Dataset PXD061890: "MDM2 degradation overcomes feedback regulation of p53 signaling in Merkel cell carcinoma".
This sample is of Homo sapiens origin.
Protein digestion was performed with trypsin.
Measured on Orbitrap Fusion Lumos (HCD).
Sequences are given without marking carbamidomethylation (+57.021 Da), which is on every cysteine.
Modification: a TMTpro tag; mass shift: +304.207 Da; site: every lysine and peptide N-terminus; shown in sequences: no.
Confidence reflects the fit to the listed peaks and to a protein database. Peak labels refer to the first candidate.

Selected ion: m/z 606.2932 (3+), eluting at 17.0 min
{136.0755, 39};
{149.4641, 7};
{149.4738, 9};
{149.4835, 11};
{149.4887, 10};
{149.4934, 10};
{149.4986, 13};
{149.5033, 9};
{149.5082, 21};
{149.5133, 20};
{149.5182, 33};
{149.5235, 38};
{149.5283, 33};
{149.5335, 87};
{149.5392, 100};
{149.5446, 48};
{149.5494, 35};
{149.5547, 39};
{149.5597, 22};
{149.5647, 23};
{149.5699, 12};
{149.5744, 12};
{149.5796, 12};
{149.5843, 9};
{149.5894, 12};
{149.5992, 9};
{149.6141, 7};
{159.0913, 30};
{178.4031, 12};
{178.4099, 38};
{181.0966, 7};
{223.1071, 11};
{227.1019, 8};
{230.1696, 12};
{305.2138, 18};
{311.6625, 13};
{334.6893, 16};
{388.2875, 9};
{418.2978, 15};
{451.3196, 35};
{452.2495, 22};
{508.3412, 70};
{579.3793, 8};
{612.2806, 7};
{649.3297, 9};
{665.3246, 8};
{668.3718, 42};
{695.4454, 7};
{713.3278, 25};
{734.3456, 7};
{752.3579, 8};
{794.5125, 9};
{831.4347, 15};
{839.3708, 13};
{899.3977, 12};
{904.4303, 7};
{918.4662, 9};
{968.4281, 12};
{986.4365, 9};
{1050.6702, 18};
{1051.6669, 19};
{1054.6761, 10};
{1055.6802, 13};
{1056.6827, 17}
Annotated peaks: 136.0755 (Y immonium); 159.0913 (W immonium); 305.2138 (cleaved tag); 334.6893 (y(3)++); 451.3196 (y(1)+); 452.2495 (b(1)+); 508.3412 (y(2)+); 612.2806 (b(2)+); 649.3297 (b(3)-CH4SO+); 668.3718 (y(3)+); 713.3278 (b(3)+); 831.4347 (y(4)+); 918.4662 (y(5)+); 968.4281 (b(5)-H2O+); 986.4365 (b(5)+)
Proposed peptide: M(ox)CTWSYCGK
Certainty: 99%
Precursor mass error: -1.4 ppm | Bond coverage: 8 of 8 | Taxon: Homo sapiens | Measured neutral mass: 1815.858 Da | Peptide ends: one end was not made by the enzyme